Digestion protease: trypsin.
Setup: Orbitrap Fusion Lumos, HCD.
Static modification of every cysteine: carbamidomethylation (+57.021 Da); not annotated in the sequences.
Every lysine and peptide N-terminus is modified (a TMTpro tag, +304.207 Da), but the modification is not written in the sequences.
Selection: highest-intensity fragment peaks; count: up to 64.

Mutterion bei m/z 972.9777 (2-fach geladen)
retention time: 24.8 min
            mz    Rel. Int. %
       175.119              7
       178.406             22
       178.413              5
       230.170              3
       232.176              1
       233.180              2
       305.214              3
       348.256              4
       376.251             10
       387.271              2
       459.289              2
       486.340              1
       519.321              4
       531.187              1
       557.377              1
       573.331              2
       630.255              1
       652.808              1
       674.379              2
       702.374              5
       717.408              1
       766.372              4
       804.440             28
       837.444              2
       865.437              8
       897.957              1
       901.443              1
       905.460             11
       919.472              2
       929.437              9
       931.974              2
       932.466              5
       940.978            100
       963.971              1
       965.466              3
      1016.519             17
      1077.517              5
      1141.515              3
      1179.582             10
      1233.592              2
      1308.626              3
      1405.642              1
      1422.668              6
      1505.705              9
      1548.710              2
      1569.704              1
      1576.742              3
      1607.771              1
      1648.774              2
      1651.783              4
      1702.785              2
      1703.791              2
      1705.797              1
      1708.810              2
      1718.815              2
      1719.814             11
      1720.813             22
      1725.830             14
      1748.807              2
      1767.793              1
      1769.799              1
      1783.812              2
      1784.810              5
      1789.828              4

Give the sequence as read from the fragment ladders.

The 2+ precursor at m/z 972.9777 corresponds to a neutral mass of 1943.941 Da.

From a start of water plus a proton (19.018), the y ions read from the C-terminal end:
y1 175.119: +156.101 = R
y3 387.271: +212.152 = a mass that would fit L/I + V
y4 486.340: +99.069 = V
y5 557.377: +71.037 = A
y6 717.408: +160.031 = C(+57.02)
y7 804.440: +87.032 = S
y8 919.472: +115.032 = D
y9 1016.519: +97.047 = P
y10 1179.582: +163.063 = Y
y11 1308.626: +129.044 = E
y12 1422.668: +114.042 = N
y13 1569.704: +147.036 = M(+15.99)
Mass difference, last y ion to MH+: 375.24 = A with the terminal +304.21

Take a proton (1.007) as the start and read the b series from the N-terminus:
b1 376.251: +375.244 = A with the terminal +304.21
b 766.372: +390.121 = a stretch that the mass alone does not identify
b 929.437: +163.065 = Y
b 1141.515: +212.078 = a mass that would fit D + P

So far the sequence reads AM[+15.9949]NEYPDSCAV<gap 212.152>R, with masses in place of the unread parts.

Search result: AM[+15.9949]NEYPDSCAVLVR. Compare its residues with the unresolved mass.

212.152 = LV (calculated 212.152)
The peptide's calculated mass is 1943.941 Da.

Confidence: very high
Explained peaks:
y1	175.119
tag ion	305.214
a1	348.256
b1	376.251
y3	387.271
b2-CH4SO	459.289
y4	486.340
internal PDSCA	531.187
y5	557.377
b3-CH4SO	573.331
internal PDSCAV	630.255
b4-CH4SO	702.374
y6	717.408
b4	766.372
y7	804.440
b5-CH4SO	865.437
a5	901.443
y8	919.472
b5	929.437
prec-CH4SO++	940.978
prec-H2O++	963.971
y9	1016.519
b7-CH4SO	1077.517
b7	1141.515
y10	1179.582
y11	1308.626
y12-NH3	1405.642
y12	1422.668
y13-CH4SO	1505.705
y13	1569.704
b12-CH4SO	1607.771